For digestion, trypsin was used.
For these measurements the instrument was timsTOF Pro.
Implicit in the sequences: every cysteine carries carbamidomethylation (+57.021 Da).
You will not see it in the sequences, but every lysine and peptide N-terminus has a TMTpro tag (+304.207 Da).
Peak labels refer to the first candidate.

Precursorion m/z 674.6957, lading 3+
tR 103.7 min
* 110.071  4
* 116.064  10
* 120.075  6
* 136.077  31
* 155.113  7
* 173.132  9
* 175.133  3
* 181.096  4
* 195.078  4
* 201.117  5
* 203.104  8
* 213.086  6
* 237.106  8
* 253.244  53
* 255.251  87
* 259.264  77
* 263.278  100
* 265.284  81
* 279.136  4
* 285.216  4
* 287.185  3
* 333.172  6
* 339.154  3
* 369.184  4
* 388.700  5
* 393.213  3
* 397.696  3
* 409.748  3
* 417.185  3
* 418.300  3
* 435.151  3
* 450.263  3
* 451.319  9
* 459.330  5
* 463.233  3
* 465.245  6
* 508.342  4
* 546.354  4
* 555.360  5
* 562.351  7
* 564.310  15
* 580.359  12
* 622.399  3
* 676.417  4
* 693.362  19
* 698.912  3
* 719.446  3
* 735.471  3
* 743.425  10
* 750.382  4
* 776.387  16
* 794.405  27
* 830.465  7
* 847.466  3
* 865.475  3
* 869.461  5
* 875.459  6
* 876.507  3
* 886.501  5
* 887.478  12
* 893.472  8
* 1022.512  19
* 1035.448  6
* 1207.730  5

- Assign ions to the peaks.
  y1+ +K = 451.319, y2+ +E = 580.359, y3+ +Y = 743.425, y4+ +S = 830.465, y5+ +G = 887.478, b1+ +C = 465.245, b2+ +V = 564.310, b3+ +E = 693.362, b4+ +T = 794.405, b5+ +V = 893.472, b6+ +E = 1022.512, y2-H2O+ = 562.351, y5-H2O+ = 869.461, b4-H2O+ = 776.387, b5-H2O+ = 875.459, a5+ = 865.475, Y immonium = 136.077

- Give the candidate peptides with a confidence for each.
  CVETVELGSYEK
How sure: 99%

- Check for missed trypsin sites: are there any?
  Count: 0.

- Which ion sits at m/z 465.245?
  m/z: 465.245 | Ion: b1+ | Description: the first residue (C), charge 1+